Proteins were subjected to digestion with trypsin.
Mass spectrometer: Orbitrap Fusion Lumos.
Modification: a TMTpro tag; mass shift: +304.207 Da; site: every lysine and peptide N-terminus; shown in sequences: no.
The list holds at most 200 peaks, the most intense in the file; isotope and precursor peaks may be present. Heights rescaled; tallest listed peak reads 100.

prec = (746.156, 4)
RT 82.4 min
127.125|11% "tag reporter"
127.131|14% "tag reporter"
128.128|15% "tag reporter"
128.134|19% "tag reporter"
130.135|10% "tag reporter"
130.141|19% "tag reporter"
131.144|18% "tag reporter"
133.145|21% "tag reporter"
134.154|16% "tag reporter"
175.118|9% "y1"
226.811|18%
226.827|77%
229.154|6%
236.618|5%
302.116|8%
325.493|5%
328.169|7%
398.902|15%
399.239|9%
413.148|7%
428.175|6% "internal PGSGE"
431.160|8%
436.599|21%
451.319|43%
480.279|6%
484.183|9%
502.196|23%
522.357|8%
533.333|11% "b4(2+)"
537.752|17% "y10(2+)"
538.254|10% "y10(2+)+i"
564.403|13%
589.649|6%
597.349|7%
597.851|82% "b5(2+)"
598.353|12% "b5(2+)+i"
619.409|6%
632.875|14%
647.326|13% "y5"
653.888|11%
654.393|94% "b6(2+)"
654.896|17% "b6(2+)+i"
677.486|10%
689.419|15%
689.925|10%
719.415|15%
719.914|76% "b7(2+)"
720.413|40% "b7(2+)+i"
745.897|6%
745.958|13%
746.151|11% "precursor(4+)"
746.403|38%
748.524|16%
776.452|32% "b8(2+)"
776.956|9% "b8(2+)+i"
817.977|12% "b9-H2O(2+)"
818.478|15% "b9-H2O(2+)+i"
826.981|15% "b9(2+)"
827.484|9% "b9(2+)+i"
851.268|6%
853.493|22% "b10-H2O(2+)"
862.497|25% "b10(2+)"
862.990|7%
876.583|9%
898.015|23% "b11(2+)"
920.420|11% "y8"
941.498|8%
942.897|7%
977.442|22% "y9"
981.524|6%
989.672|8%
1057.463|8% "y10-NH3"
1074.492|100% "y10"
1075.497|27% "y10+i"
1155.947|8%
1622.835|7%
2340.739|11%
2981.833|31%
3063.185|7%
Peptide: VNDKELMITAALPGSGEWGTQR
Confidence: confident
Modified residues: only the fixed ones
Elemental formula: C118[13C]14H215N31[15N]4O40S
Calculated mass: 2980.5937 Da
Backbone bonds with an ion: 13 of 21
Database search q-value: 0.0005